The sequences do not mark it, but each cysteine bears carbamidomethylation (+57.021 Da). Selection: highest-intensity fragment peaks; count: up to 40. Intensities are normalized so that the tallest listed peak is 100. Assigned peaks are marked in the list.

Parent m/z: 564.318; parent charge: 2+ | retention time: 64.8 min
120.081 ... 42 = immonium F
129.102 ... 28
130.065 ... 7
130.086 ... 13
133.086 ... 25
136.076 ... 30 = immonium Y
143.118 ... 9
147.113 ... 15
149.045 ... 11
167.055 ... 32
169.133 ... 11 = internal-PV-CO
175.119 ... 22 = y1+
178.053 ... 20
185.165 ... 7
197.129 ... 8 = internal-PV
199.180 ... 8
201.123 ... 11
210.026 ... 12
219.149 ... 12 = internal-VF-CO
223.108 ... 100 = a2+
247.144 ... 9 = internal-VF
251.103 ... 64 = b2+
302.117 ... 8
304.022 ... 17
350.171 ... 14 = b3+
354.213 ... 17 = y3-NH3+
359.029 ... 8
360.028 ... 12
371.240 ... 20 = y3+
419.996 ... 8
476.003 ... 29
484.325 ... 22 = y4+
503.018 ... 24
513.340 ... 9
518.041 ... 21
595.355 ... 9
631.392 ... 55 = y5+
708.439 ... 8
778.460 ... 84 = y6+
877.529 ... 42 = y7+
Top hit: SYVFFLPVR
Confidence: firm, 99%
Chemical formula: C57H82N12O12 | Calculated mass: 1126.6175 Da | Intensity explained: 61% | Protein match: NACHT, LRR and PYD domains-containing protein 5 (NLRP5, P59047) | Location: 314-322 | Protein's organism: Homo sapiens | Specificity: one end was not made by the enzyme

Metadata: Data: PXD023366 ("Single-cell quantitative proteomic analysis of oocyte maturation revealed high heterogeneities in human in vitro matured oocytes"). This sample is of Homo sapiens origin. Experimental condition: material: oocyte (single cell); time: germinal vesicle stage; treatment: none (immature). Enzyme used for proteolysis: trypsin. Fragmentation was carried out by HCD, with Q Exactive HF as the instrument.